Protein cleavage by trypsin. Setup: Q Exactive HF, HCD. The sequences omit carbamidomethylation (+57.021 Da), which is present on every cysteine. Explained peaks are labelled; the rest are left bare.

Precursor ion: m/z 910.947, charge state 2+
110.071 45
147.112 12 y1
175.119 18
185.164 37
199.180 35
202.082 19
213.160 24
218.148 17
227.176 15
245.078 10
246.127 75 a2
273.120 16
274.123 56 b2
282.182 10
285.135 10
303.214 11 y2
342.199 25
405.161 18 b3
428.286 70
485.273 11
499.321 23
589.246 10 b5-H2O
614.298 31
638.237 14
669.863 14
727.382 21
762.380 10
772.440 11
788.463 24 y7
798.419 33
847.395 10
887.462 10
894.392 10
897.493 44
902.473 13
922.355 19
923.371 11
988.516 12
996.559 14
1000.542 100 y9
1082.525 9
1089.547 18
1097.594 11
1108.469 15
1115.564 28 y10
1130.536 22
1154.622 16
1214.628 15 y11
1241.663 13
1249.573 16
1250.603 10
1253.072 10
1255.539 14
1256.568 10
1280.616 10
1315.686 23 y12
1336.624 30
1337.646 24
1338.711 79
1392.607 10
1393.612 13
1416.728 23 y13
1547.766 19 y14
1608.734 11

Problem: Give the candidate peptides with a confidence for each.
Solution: CIMTTVDPDTGVIDRK
Est. probability: 99%

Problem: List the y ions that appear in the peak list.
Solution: y1, y2, y7, y9, y10, y11, y12, y13 and y14.

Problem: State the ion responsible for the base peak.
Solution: That's y9 at m/z 1000.542, in other words the last 9 residues (PDTGVIDRK), charge 1+.